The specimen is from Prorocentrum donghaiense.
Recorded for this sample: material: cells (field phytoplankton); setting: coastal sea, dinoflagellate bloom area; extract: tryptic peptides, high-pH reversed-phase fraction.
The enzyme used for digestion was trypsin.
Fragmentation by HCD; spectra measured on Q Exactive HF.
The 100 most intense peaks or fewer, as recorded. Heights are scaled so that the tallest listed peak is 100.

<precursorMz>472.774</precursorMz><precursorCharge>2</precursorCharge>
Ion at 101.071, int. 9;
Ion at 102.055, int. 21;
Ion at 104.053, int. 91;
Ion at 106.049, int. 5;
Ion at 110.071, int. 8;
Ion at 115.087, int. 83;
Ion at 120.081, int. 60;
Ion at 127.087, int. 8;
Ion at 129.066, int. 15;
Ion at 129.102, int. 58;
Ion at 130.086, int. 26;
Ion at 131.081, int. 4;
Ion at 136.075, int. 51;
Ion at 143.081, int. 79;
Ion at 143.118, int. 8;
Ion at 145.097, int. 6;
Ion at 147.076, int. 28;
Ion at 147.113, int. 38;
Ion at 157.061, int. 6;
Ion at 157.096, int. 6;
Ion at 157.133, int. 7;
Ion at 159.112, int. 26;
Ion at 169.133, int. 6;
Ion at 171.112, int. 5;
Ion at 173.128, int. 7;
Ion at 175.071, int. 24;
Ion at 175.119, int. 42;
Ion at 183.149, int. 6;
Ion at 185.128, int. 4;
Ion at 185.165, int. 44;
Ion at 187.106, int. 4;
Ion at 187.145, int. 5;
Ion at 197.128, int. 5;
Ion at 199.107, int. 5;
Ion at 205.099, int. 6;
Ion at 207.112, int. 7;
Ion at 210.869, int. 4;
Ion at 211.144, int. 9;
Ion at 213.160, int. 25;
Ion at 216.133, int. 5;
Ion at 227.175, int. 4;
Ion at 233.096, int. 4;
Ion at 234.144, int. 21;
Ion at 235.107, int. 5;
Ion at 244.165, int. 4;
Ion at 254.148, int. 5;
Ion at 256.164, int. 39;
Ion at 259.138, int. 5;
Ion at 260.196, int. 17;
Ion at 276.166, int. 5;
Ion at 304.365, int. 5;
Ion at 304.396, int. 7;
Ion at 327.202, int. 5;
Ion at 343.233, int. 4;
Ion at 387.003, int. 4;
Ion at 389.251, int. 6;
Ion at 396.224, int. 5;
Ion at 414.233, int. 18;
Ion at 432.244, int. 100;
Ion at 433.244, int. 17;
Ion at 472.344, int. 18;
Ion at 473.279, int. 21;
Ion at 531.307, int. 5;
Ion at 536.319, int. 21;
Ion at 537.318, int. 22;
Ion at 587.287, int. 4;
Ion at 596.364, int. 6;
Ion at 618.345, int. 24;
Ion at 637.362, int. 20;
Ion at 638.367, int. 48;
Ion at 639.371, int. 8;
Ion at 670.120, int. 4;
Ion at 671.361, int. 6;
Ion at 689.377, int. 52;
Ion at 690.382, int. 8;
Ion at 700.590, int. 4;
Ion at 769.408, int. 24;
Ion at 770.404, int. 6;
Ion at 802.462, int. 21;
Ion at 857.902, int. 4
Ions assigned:
y4: 432.244
a1: 115.087
b1: 143.081
y1-H2O: 129.102
y7: 689.377
b2: 256.164
y1: 147.113
y1-NH3: 130.086
y6: 618.345
y2: 234.144
y8: 802.462
b4: 414.233
y4 iso1: 433.244
y7 iso1: 690.382
y7-H2O: 671.361
y2-H2O: 216.133
b3: 327.202
b4-H2O: 396.224
y5: 531.307
Call: (+43.01)-VIASVPTSK, probability 90%
Monoisotopic mass: 943.5338 Da
Explained intensity: 42%
Cleavages seen: 7 of 8
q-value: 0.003
Measured neutral mass: 943.533 Da
Order not fixed by the main ion series: P6-T7